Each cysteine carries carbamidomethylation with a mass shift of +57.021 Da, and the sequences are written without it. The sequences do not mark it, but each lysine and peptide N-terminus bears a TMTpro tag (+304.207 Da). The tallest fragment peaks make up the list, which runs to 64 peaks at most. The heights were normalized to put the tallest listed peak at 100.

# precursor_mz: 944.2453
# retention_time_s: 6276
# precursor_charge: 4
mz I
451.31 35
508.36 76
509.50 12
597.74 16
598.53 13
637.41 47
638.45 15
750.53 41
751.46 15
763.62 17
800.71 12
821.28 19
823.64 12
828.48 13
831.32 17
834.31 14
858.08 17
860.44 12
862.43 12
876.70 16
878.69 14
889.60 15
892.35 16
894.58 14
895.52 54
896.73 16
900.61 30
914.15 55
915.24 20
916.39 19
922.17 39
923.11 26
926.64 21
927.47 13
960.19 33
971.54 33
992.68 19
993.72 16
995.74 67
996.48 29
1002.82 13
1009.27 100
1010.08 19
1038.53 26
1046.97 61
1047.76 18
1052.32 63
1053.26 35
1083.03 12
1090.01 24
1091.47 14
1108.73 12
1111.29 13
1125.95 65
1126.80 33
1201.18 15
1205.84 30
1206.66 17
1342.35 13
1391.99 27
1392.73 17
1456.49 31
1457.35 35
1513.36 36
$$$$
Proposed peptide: RPVVVEPISDEDWYLFCGDTVEILEGK [very strong, 99%]
Monoisotopic mass: 3772.9519 Da | Explained intensity: 39% | Bonds covered: 14 of 26 | Protein: Large ribosomal subunit protein uL24m (MRPL24, Q96A35) | Residues: 42-68 | Taxon: Homo sapiens | Stretches of unproven order: R1-E11, G18-T20
Peak labels: 451.31: y1, 508.36: y2, 509.50: y2 iso1, 637.41: y3, 638.45: y3 iso1, 750.53: y4, 751.46: y4 iso1, 763.62: b11++, 821.28: b12++, 914.15: b13++, 992.68: y6, 995.74: b14++, 1052.32: b15++, 1091.47: y7, 1125.95: b16++, 1205.84: b17++, 1342.35: b20++, 1391.99: b21++, 1456.49: b22++

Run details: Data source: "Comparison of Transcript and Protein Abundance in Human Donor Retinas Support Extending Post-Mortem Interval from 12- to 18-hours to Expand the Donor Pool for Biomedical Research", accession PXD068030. In terms of species, the sample is from Homo sapiens. The study tested whether extending the post-mortem interval from 12 to 18 hours changes transcript and protein abundance in human donor retinas. Paired eyes from 7 donors were used: the right eye retina was preserved at 12 hours and the left eye at 18 hours. Proteins were measured by TMTpro 16-plex quantitative proteomics, with all samples in one multiplex split into high-pH fractions. For digestion, trypsin was used. Spectra were acquired by CID fragmentation; the instrument was Orbitrap Eclipse. Low-resolution MS/MS; allow 0.5 m/z on fragment masses.